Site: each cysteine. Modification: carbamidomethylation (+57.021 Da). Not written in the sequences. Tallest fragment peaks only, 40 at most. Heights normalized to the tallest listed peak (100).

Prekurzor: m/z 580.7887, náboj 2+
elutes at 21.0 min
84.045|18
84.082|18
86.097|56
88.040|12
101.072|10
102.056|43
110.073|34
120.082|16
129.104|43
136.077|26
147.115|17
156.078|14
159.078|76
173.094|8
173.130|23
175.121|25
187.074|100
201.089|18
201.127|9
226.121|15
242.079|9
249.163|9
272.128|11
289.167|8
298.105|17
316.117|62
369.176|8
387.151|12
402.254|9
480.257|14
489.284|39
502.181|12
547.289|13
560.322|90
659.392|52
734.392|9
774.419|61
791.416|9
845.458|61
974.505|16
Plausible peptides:
- DAEADVASLNR - 0.99
PTMs: none; Calculated monoisotopic mass: 1159.5469 Da; Share of listed intensity explained: 75%; Observed mass: 1159.563 Da; Peptide ends: one end was not made by the enzyme; Residues whose order the peaks leave open: D1-A2
What each peak is:
84.045|18 <E-18 immonium>
84.082|18 <unassigned>
86.097|56 <L/I immonium>
88.040|12 <a1>
101.072|10 <unassigned>
102.056|43 <E immonium>
110.073|34 <unassigned>
120.082|16 <unassigned>
129.104|43 <unassigned>
136.077|26 <unassigned>
147.115|17 <unassigned>
156.078|14 <unassigned>
159.078|76 <a2>
173.094|8 <int. AE-28>
173.130|23 <int. SL-28>
175.121|25 <y1>
187.074|100 <b2>
201.089|18 <int. AE>
201.127|9 <int. SL>
226.121|15 <unassigned>
242.079|9 <unassigned>
249.163|9 <unassigned>
272.128|11 <int. AEA>
289.167|8 <y2>
298.105|17 <b3-18>
316.117|62 <b3>
369.176|8 <unassigned>
387.151|12 <unassigned>
402.254|9 <y3>
480.257|14 <unassigned>
489.284|39 <y4>
502.181|12 <b5>
547.289|13 <unassigned>
560.322|90 <y5>
659.392|52 <y6>
734.392|9 <unassigned>
774.419|61 <y7>
791.416|9 <unassigned>
845.458|61 <y8>
974.505|16 <y9>

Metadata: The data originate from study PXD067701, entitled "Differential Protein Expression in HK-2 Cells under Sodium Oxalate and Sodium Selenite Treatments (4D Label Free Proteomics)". Organism of origin: Homo sapiens. Sample details: strain: HK-2; material: cells. The peptides result from digestion with trypsin. Spectra were acquired by HCD fragmentation; the instrument was Q Exactive.